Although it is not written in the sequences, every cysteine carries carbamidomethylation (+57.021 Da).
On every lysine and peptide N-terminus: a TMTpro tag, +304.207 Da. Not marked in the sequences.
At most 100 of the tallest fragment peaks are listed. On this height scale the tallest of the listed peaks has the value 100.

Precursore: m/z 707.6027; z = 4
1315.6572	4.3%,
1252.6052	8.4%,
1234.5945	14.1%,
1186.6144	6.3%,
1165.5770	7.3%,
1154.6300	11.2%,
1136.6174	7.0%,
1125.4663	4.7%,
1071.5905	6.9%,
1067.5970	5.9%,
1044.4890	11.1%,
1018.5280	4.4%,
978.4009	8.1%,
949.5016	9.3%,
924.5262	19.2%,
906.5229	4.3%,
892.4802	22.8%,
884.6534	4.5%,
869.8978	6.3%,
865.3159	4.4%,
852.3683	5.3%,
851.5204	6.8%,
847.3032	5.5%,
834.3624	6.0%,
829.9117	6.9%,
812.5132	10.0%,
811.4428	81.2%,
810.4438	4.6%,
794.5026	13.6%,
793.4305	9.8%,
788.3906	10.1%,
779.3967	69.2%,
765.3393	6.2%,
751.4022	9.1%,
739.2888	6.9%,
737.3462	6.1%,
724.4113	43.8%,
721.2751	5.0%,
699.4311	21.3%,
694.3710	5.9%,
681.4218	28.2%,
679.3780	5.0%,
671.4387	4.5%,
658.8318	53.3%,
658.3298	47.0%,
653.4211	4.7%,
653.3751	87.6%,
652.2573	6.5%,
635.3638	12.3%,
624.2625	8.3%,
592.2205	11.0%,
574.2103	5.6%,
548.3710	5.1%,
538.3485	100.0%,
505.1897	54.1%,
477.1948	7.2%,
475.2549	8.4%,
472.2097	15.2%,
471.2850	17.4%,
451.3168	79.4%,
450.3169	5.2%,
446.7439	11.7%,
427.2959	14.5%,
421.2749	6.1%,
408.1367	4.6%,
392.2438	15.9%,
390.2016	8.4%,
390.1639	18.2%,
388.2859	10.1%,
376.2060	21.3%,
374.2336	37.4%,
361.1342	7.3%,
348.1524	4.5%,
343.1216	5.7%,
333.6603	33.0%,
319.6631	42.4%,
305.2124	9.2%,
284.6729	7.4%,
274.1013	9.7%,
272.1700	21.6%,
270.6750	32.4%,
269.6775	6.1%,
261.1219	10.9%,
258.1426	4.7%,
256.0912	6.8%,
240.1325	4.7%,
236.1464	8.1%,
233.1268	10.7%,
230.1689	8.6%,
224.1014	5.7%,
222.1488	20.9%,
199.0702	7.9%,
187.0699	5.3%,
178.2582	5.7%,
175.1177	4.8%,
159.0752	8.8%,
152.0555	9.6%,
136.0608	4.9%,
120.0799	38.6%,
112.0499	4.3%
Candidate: S[+79.9663]PPLLGSESPYEDFLSADSK, firm
Mods: phosphorylation on S1; Monoisotopic mass: 2826.3862 Da; Mass error: -1.6 ppm; Matched intensity: 66%; Bond coverage: 15 of 19
Fragment ions: y1 at 451.3168; y2 at 538.3485; y2^2 at 269.6775; y3 at 653.3751; y4 at 724.4113; y5 at 811.4428; y6 at 924.5262; y7 at 1071.5905; y8 at 1186.6144; y9 at 1315.6572; y9^2 at 658.3298; y11^2 at 788.3906; b1 at 472.2097; b4 at 779.3967; b5 at 892.4802; b6 at 949.5016; b8 at 1165.5770; b9 at 1252.6052; y3-H2O at 635.3638; y5-H2O at 793.4305; y6-H2O at 906.5229; b2-H3PO4 at 471.2850; b4-H3PO4 at 681.4218; b5-H3PO4 at 794.5026; b6-H3PO4 at 851.5204; b7-H2O at 1018.5280; b8-H3PO4 at 1067.5970; b9-H3PO4 at 1154.6300; b9-H2O at 1234.5945; a4 at 751.4022; int. SA at 159.0752; int. AD at 187.0699; int. PY-CO at 233.1268; int. LGS-H2O at 240.1325; int. GSE-H2O at 256.0912; int. LGS at 258.1426; int. PY at 261.1219; int. GSE at 274.1013; int. SPY at 348.1524; int. GSES at 361.1342; int. PYE at 390.1639; int. YED at 408.1367; int. PPLL at 421.2749; int. ESPY at 477.1948; int. PYED at 505.1897; int. PYEDF at 652.2573; int. PYEDFL at 765.3393; imm F at 120.0799; cleaved tag at 305.2124; y9^2 13C at 658.8318

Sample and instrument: Recorded for this sample: fraction: 1. The digest was prepared with trypsin. Precursors were fragmented using HCD.